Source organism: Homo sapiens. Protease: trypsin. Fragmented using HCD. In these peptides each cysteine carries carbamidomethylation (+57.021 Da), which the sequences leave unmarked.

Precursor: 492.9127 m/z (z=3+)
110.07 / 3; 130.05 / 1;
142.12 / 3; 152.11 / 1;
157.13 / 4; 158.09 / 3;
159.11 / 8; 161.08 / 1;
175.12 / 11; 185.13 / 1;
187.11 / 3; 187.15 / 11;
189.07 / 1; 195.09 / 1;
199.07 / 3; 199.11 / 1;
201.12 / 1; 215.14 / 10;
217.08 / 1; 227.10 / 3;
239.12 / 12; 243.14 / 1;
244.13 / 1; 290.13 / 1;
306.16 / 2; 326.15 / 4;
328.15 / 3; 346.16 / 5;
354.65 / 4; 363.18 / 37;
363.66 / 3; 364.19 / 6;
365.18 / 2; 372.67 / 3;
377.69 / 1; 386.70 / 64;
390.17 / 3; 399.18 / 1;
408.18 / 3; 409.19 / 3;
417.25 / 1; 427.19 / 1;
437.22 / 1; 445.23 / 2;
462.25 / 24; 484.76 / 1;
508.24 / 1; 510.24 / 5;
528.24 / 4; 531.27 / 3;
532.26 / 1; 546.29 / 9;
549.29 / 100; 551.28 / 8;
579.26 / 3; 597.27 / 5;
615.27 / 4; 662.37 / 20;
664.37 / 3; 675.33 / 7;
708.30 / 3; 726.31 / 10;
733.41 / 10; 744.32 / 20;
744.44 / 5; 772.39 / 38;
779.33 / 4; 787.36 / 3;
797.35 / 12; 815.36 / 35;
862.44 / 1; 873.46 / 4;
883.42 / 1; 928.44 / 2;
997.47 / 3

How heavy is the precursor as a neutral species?
The neutral mass is 1475.716 Da, from (m/z − 1.00728) × 3.

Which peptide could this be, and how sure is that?
- THSTTSQ(deam)AISVGMR (confidence 99%)

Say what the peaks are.
imm(H) (110.07), int AI-CO (157.13), y(1)-NH3 (158.09), int SV-CO (159.11), int GM-CO (161.08), y(1) (175.12), int AI (185.13), int SV (187.11), int GM (189.07), int SQ(deam)-H2O (199.07), int IS (201.12), int SQ(deam) (217.08), b(2) (239.12), int SVG (244.13), y(2) (306.16), b(3) (326.15), y(3)-NH3 (346.16), y(3) (363.18), b(7)-H2O(2+) (363.66), b(7)(2+) (372.67), b(8)-H2O(2+) (399.18), b(8)(2+) (408.18), b(4)-H2O (409.19), b(4) (427.19), y(4)-NH3 (445.23), y(4) (462.25), b(10)(2+) (508.24), b(5)-H2O (510.24), b(5) (528.24), y(5)-H2O (531.27), y(5)-NH3 (532.26), y(5) (549.29), b(6)-H2O (597.27), b(6) (615.27), y(6) (662.37), b(7)-H2O (726.31), y(7) (733.41), b(7) (744.32), a(8) (787.36), b(8)-H2O (797.35), b(8) (815.36), y(8) (862.44), b(9) (928.44), b(10)-H2O (997.47)

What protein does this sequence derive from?
Zinc phosphodiesterase ELAC protein 2 (ELAC2, Q9BQ52), residues 701 to 714.